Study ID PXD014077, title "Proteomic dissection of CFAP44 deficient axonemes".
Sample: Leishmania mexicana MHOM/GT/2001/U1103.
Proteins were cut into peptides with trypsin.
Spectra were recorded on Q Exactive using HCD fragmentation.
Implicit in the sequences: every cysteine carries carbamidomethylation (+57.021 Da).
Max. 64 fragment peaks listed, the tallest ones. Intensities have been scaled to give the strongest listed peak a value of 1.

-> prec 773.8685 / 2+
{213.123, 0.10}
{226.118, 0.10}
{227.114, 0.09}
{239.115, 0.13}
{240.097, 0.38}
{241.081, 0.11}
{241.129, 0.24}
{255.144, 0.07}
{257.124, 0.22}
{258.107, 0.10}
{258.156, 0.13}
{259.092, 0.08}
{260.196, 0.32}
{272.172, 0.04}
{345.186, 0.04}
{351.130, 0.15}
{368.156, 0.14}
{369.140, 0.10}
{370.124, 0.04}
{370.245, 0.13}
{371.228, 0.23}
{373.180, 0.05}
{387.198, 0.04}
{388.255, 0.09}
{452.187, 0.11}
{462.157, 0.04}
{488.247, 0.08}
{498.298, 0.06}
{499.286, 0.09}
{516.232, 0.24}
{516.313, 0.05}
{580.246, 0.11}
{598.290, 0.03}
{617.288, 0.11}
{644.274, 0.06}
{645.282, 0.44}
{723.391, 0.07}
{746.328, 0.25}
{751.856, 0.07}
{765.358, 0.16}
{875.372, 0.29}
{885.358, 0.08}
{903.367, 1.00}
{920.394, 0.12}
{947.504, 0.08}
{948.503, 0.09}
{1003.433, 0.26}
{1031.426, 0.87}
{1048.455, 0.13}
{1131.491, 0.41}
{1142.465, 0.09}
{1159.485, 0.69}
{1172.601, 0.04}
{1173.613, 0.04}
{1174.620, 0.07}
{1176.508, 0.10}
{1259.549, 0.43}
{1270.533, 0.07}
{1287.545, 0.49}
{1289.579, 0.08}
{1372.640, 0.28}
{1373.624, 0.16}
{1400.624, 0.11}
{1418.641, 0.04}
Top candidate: TREEEEEQQQLK
Reliability: high, 99%
Elemental formula: C62H103N19O27 | Mass error: -3.0 ppm | Bond coverage: 8 of 11 | From protein: Adenylate kinase (LMXM_13_1350, E9APF9) | Protein positions: 774-785 | Measured neutral mass: 1545.722 Da | Order taken from the database: T1-R2
Peaks accounted for:
240.097  int(EQ-H2O)
241.081  int(EE-H2O)
241.129  b_2-NH3
257.124  int(QQ)
258.107  int(EQ)
258.156  b_2
259.092  int(EE)
260.196  y_2
370.245  y_3-H2O
371.228  y_3-NH3
387.198  b_3
388.255  y_3
452.187  b_7^2
499.286  y_4-NH3
516.313  y_4
580.246  b_9^2
617.288  a_5
644.274  b_10^2
645.282  b_5
765.358  precursor-NH3^2
875.372  a_7
885.358  b_7-H2O
903.367  b_7
1003.433  a_8
1031.426  b_8
1131.491  a_9
1142.465  b_9-NH3
1159.485  b_9
1259.549  a_10
1287.545  b_10
1289.579  y_10
1372.640  a_11
1400.624  b_11